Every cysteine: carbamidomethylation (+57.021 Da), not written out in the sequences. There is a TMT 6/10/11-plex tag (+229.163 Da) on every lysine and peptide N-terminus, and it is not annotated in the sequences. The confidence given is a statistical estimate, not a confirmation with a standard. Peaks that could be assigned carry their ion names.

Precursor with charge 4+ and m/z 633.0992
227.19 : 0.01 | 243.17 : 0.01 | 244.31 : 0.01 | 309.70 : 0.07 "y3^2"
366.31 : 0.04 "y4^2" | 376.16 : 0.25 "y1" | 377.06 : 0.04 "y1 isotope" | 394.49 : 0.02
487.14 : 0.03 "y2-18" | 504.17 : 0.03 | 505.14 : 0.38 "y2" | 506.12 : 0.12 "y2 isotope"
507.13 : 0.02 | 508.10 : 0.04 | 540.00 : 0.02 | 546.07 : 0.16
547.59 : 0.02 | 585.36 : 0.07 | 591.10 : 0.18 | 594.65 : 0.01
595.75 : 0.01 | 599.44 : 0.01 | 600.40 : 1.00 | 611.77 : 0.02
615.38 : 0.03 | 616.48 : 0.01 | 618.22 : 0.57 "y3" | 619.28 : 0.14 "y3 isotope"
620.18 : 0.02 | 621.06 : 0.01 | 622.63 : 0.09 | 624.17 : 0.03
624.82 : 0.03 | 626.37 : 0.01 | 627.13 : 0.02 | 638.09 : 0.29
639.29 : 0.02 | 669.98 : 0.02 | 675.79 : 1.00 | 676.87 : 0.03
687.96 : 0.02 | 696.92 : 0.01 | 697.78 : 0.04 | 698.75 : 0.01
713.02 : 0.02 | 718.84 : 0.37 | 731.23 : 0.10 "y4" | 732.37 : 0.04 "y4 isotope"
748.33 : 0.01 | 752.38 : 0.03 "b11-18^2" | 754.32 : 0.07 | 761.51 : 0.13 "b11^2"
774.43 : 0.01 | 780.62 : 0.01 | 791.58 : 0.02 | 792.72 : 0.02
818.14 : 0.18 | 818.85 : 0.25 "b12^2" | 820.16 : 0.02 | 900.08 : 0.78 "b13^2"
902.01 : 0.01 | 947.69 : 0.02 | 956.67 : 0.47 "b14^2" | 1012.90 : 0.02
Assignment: YRGPGIYEDLQNYILEK
Est. probability: 0.99
Elemental formula: C111[13C]8H183N25[15N]2O33; Theoretical neutral mass: 2528.3681 Da; Precursor mass error: -0.1 ppm; Matched intensity: 46%; Bond coverage: 6 of 16; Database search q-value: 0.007

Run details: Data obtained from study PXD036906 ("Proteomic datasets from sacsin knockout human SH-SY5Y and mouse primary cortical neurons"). The sample is from Mus musculus. Enzymatic digestion was performed using trypsin. Fragmented by CID. Fragment tolerance: 0.5 m/z.